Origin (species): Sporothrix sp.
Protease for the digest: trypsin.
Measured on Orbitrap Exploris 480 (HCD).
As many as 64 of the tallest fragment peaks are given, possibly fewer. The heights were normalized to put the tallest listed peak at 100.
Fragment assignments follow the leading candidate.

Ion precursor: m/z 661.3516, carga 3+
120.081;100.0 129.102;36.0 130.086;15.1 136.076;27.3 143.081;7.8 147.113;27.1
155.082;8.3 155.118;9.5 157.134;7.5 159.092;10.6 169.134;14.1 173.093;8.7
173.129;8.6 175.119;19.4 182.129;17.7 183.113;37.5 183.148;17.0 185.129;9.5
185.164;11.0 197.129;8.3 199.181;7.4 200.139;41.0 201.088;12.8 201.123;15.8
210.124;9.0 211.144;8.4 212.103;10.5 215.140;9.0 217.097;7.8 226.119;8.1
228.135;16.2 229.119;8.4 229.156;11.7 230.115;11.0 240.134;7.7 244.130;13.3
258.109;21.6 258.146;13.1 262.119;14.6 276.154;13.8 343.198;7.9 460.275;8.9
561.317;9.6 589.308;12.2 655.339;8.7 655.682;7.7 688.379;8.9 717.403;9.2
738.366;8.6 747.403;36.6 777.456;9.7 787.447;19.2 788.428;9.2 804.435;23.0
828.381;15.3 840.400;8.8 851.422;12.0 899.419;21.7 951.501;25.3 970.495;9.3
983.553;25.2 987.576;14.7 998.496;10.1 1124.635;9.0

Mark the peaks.
ion	m/z
y1 +K	147.11
y2 +E	276.15
y4 +AL	460.28
y5 +E	589.31
y6 +V	688.38
y7 +V	787.45
y9 +SI	987.58
y10 +H	1124.64
y14^2	747.40
y15^2 +N	804.44
b2 +QV	228.14
y1-18	129.10
y1-17	130.09
y2-18	258.15
b2-18	210.12
b8-18	840.40
a2	200.14
precursor-18^3	655.34
precursor-17^3	655.68
imm(F)	120.08

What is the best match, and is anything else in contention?
1. QVFNPNSAHSIVVEALEK, probability 99%

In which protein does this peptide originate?
EF-hand domain-containing protein (SEPCBS119000_004344, A0ABP0DRT7, Sporothrix epigloea), residues 371 to 388.

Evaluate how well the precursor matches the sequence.
The calculated value is m/z 661.3496, and the resulting error is +3.1 ppm.

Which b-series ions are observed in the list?
b2.